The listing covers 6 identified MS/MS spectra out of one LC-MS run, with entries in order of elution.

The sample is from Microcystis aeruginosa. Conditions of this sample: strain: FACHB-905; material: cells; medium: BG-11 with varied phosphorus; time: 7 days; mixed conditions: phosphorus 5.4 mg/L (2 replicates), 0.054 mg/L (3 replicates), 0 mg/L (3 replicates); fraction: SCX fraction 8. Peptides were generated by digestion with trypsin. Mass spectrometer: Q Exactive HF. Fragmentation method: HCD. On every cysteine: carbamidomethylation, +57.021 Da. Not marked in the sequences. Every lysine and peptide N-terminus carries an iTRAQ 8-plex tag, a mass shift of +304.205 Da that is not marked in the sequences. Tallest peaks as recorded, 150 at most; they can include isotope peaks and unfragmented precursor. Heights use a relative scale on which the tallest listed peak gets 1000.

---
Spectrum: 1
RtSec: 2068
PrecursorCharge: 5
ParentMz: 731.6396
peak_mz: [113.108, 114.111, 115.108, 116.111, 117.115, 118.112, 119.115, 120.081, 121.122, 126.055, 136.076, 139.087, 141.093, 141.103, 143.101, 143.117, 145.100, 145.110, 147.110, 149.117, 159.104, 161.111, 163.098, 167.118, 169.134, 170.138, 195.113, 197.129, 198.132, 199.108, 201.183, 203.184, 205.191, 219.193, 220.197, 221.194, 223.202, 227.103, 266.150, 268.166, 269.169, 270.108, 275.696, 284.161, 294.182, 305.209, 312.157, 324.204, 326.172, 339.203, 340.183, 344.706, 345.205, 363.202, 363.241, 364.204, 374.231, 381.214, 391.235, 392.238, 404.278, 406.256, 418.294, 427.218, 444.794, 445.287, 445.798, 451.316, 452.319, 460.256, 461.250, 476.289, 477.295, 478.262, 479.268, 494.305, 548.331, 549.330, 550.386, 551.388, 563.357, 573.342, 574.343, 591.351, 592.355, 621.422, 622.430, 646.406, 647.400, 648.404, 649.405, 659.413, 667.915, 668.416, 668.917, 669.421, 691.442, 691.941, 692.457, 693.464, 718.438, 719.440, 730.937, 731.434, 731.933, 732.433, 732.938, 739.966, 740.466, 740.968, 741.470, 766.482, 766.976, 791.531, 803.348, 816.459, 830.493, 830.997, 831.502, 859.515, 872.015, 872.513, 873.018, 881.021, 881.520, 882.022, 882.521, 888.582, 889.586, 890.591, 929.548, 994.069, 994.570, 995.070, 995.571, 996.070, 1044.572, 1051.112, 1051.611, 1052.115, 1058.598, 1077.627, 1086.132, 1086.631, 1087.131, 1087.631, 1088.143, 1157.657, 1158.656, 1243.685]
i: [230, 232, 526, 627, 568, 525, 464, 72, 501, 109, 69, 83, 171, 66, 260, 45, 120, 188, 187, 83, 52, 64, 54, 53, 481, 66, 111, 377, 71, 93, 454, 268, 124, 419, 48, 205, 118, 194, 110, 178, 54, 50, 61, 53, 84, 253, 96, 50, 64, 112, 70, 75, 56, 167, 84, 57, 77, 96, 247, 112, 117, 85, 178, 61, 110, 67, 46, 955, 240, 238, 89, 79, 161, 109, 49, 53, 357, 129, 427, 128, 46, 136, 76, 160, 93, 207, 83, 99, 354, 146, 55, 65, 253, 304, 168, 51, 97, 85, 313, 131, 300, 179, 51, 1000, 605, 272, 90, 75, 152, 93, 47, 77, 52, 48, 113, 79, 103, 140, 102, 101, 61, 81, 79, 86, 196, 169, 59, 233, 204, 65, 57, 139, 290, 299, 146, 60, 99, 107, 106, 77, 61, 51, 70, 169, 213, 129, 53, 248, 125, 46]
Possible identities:
* TATAAPSKPVETPEIAPPPVSIPVAAVK picked at isotope +3 | 90%
Modified residues: only the fixed ones; Calculated mass: 3650.1427 Da; Share of listed intensity explained: 34%; Observed mass: 3653.162 Da (M+3 peak)
Assignments: 451.316 y1 | 550.386 y2 | 275.696 y2++ | 621.422 y3 | 692.457 y4 | 791.531 y5 | 888.582 y6 | 444.794 y6++ | 691.442 y11++ | 739.966 y12++ | 406.256 b1 | 477.295 b2 | 766.482 y13-H2O++ | 1051.112 y18-H2O++ | 305.209 intact tag | 113.108 reporter ion | 114.111 reporter ion | 115.108 reporter ion | 116.111 reporter ion | 117.115 reporter ion | 118.112 reporter ion | 119.115 reporter ion | 121.122 reporter ion | 452.319 y1 13C | 551.388 y2 13C | 622.430 y3 13C | 691.941 y11++ 13C | 693.464 y4 13C | 740.466 y12++ 13C | 740.968 y12++ 13C2 | 741.470 y12++ 13C3 | 766.976 y13-H2O++ 13C | 889.586 y6 13C | 890.591 y6 13C2 | 1051.611 y18-H2O++ 13C | 1052.115 y18-H2O++ 13C2

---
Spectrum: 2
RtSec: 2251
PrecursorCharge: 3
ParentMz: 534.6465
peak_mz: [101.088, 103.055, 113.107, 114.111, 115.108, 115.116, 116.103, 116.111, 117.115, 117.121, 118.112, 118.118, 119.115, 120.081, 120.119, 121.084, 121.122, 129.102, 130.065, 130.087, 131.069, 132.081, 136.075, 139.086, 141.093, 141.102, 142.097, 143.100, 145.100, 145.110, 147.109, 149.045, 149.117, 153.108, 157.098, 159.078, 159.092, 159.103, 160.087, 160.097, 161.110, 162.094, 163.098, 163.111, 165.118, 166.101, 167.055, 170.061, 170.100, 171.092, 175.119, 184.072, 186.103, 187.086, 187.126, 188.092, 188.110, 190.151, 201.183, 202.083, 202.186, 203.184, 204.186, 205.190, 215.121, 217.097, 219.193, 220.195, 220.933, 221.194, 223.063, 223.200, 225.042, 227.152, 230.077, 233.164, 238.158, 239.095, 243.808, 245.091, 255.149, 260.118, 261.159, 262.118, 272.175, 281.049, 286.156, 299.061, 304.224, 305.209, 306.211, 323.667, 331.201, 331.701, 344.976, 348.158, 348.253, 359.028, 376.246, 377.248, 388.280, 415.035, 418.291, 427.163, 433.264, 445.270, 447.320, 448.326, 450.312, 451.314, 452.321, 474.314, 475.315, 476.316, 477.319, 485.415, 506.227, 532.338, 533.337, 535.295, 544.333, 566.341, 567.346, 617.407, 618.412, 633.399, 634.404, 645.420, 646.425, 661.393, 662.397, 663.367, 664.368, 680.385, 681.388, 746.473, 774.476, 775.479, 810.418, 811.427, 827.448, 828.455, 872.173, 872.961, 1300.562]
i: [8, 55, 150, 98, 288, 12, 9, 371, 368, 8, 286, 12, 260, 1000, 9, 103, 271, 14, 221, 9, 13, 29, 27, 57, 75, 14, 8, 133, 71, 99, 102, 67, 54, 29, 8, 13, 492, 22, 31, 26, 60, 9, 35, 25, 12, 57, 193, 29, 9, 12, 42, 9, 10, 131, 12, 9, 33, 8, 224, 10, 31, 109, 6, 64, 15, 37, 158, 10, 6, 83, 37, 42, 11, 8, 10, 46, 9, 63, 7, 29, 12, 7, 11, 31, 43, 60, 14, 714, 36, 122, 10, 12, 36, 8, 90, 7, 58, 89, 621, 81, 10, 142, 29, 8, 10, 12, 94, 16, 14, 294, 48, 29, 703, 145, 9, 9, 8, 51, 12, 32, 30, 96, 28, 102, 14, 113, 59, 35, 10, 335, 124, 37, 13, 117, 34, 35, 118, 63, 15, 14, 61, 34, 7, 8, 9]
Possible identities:
* AVWLFNDK picked at isotope +1 | 99%
Modified residues: only the fixed ones; Calculated mass: 1599.9234 Da; Share of listed intensity explained: 52%; Observed mass: 1600.918 Da (M+1 peak)
Assignments: 451.314 y1 | 566.341 y2 | 680.385 y3 | 827.448 y4 | 376.246 b1 | 475.315 b2 | 661.393 b3 | 774.476 b4 | 810.418 y4-NH3 | 348.253 a1 | 447.320 a2 | 633.399 a3 | 230.077 internal ND | 233.164 internal LF-CO | 261.159 internal LF | 262.118 internal FN | 159.092 W immonium | 305.209 intact tag | 113.107 reporter ion | 114.111 reporter ion | 115.108 reporter ion | 115.116 reporter ion | 116.103 reporter ion | 116.111 reporter ion | 117.115 reporter ion | 117.121 reporter ion | 118.112 reporter ion | 118.118 reporter ion | 119.115 reporter ion | 120.119 reporter ion | 121.122 reporter ion | 160.097 W immonium 13C | 306.211 intact tag 13C | 377.248 b1 13C | 448.326 a2 13C | 452.321 y1 13C | 476.316 b2 13C | 477.319 b2 13C2 | 567.346 y2 13C | 634.404 a3 13C | 662.397 b3 13C | 681.388 y3 13C | 775.479 b4 13C | 811.427 y4-NH3 13C | 828.455 y4 13C

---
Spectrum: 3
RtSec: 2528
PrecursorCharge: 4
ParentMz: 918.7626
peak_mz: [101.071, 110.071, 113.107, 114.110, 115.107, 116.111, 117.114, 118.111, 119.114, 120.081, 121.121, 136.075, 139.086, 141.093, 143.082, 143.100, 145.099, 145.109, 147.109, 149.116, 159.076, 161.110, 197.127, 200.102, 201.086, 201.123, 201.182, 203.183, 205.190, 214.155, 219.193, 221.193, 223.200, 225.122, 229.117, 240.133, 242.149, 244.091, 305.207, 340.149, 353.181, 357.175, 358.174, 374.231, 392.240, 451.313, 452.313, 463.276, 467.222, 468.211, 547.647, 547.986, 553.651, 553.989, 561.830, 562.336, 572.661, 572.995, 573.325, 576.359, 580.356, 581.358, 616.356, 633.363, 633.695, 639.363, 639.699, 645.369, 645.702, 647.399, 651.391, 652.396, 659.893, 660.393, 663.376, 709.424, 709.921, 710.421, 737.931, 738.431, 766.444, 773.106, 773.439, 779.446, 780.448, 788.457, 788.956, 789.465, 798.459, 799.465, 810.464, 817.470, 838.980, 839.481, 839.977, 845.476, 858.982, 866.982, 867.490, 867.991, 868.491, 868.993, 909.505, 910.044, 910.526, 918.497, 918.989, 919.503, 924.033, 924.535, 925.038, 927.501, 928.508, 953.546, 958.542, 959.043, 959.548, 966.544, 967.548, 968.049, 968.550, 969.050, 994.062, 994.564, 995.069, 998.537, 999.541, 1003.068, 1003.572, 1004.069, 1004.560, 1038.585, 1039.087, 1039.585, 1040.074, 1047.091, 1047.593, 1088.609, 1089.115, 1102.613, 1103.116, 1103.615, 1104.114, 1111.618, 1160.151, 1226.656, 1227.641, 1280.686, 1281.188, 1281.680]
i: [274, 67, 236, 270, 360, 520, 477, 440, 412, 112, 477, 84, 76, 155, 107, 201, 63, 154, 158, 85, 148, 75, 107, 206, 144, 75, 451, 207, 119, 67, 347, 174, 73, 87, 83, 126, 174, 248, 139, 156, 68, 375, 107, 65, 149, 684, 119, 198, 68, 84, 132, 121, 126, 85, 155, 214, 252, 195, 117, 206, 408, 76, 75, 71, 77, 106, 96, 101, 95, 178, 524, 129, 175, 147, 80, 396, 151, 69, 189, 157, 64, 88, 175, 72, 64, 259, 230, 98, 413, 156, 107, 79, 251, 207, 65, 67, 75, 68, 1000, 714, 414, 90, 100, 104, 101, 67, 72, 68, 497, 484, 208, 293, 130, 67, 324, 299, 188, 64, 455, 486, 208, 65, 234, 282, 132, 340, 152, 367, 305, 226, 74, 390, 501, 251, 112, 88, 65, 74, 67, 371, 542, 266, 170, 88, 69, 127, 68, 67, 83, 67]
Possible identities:
* SAIAYGVRPVVGTTGLSAAQLQDLAEFAEK picked at isotope +1 | 99%
Modified residues: only the fixed ones; Calculated mass: 3670.0191 Da; Share of listed intensity explained: 74%; Observed mass: 3671.021 Da (M+1 peak)
Assignments: 451.313 y1 | 580.356 y2 | 651.391 y3 | 798.459 y4 | 927.501 y5 | 998.537 y6 | 1111.618 y7 | 1226.656 y8 | 392.240 b1 | 463.276 b2 | 576.359 b3 | 647.399 b4 | 810.464 b5 | 867.490 b6 | 966.544 b7 | 561.830 b8++ | 659.893 b10++ | 709.424 b11++ | 737.931 b12++ | 788.457 b13++ | 838.980 b14++ | 924.033 b16++ | 967.548 b17++ | 1003.068 b18++ | 1038.585 b19++ | 1102.613 b20++ | 1280.686 b23++ | 562.336 y2-H2O | 780.448 y4-H2O | 909.505 y5-H2O | 779.446 b13-H2O++ | 858.982 b15-NH3++ | 958.542 b17-H2O++ | 994.062 b18-H2O++ | 839.481 a6 | 143.082 internal AA | 159.076 internal GT | 197.127 internal PV | 200.102 internal AQ | 201.086 internal AE | 201.123 internal LS | 214.155 internal QL-CO | 229.117 internal DL | 242.149 internal QL | 244.091 internal QD | 357.175 internal LQD | 101.071 Q immonium | 136.075 Y immonium | 113.107 reporter ion | 114.110 reporter ion | 115.107 reporter ion | 116.111 reporter ion | 117.114 reporter ion | 118.111 reporter ion | 119.114 reporter ion | 121.121 reporter ion | 452.313 y1 13C | 581.358 y2 13C | 652.396 y3 13C | 660.393 b10++ 13C | 709.921 b11++ 13C | 710.421 b11++ 13C2 | 738.431 b12++ 13C | 788.956 b13++ 13C | 789.465 b13++ 13C2 | 799.465 y4 13C | 868.491 b6 13C | 924.535 b16++ 13C | 925.038 b16++ 13C2 | 928.508 y5 13C | 959.043 b17-H2O++ 13C | 959.548 b17-H2O++ 13C2 | 968.049 b17++ 13C | 968.550 b17++ 13C2 | 969.050 b17++ 13C3 | 994.564 b18-H2O++ 13C | 995.069 b18-H2O++ 13C2 | 999.541 y6 13C | 1003.572 b18++ 13C | 1004.069 b18++ 13C2 | 1039.087 b19++ 13C | 1039.585 b19++ 13C2 | 1103.116 b20++ 13C | 1103.615 b20++ 13C2 | 1104.114 b20++ 13C3 | 1281.188 b23++ 13C | 1281.680 b23++ 13C2

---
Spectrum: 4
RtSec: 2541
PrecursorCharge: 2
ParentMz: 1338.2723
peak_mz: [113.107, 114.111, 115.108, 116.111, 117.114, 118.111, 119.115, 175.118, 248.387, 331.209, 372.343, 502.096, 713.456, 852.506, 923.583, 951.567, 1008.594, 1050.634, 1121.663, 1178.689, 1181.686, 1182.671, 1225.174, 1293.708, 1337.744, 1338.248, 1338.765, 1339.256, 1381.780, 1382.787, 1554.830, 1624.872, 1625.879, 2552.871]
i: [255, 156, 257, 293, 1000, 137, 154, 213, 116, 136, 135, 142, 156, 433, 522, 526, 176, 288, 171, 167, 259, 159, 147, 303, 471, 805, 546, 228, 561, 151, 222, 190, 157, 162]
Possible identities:
* LITYGVVAGDVTPIEEIGLVGVR picked at isotope +1 | 90%
Modified residues: only the fixed ones; Calculated mass: 2673.5260 Da; Share of listed intensity explained: 74%; Observed mass: 2674.530 Da (M+1 peak)
Assignments: 175.118 y1 | 331.209 y3 | 713.456 y7 | 1181.686 y11 | 1381.780 y13 | 1624.872 y16 | 852.506 b5 | 951.567 b6 | 1050.634 b7 | 1121.663 b8 | 1178.689 b9 | 1293.708 b10 | 1337.744 precursor++ | 113.107 reporter ion | 114.111 reporter ion | 115.108 reporter ion | 116.111 reporter ion | 117.114 reporter ion | 118.111 reporter ion | 119.115 reporter ion | 1338.248 precursor++ 13C | 1382.787 y13 13C | 1625.879 y16 13C

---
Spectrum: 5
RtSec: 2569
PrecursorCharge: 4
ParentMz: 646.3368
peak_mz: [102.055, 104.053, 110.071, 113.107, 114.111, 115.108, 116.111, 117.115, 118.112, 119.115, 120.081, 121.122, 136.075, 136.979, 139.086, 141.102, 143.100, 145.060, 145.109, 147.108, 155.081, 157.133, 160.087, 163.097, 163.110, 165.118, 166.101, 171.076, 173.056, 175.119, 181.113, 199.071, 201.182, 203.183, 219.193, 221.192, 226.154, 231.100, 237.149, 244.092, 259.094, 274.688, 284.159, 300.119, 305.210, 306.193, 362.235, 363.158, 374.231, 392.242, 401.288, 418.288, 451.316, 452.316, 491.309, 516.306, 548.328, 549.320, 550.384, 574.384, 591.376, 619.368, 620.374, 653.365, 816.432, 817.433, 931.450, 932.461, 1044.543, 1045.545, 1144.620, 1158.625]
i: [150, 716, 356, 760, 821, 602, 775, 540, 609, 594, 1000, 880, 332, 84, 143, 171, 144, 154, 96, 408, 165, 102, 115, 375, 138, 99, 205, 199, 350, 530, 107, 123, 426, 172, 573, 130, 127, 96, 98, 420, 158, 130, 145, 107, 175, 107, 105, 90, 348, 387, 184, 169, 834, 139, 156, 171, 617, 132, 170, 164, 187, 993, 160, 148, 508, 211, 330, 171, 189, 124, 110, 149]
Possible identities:
* SVGAMN[Deamidated]GAISTEILDYHDLLR picked at isotope +2 | 85%
* another sequence or form | 15%
Modified residues: deamidation on N6; Calculated mass: 2579.3208 Da; Share of listed intensity explained: 59%; Observed mass: 2581.318 Da (M+2 peak)
Assignments: 175.119 y1 | 401.288 y3 | 516.306 y4 | 653.365 y5 | 816.432 y6 | 931.450 y7 | 1044.543 y8 | 392.242 b1 | 491.309 b2 | 548.328 b3 | 619.368 b4 | 591.376 a4 | 244.092 internal N[Deamidated]GA | 102.055 E immonium | 104.053 M immonium | 110.071 H immonium | 136.075 Y immonium | 305.210 intact tag | 113.107 reporter ion | 114.111 reporter ion | 115.108 reporter ion | 116.111 reporter ion | 117.115 reporter ion | 118.112 reporter ion | 119.115 reporter ion | 121.122 reporter ion | 620.374 b4 13C | 817.433 y6 13C | 932.461 y7 13C | 1045.545 y8 13C

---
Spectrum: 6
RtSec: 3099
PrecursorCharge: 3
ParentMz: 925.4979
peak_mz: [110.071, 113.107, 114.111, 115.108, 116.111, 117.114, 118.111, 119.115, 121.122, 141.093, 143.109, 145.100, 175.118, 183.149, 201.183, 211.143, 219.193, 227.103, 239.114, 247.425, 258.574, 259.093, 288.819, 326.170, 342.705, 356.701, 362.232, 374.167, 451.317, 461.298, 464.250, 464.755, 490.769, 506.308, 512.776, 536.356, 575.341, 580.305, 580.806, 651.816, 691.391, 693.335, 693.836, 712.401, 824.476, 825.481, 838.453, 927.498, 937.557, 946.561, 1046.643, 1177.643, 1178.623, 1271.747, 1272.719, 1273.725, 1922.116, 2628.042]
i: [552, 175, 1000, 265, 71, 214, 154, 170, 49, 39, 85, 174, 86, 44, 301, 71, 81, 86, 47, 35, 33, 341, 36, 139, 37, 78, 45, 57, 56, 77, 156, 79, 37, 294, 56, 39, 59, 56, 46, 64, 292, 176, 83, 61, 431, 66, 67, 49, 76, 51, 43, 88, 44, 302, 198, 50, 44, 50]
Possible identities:
* GVGGHTGGPYDTVPEVVILDALFR picked at isotope +1 | 90%
Modified residues: only the fixed ones; Calculated mass: 2772.4753 Da; Share of listed intensity explained: 61%; Observed mass: 2773.472 Da (M+1 peak)
Assignments: 175.118 y1 | 506.308 y4 | 946.561 y8 | 1271.747 y11 | 362.232 b1 | 461.298 b2 | 575.341 b4 | 712.401 b5 | 356.701 b5++ | 927.498 b8 | 464.250 b8++ | 512.776 b9++ | 651.816 b11++ | 693.335 b12-H2O++ | 227.103 internal PE | 239.114 internal HT | 326.170 internal VPE | 110.071 H immonium | 113.107 reporter ion | 114.111 reporter ion | 115.108 reporter ion | 116.111 reporter ion | 117.114 reporter ion | 118.111 reporter ion | 119.115 reporter ion | 121.122 reporter ion | 464.755 b8++ 13C | 693.836 b12-H2O++ 13C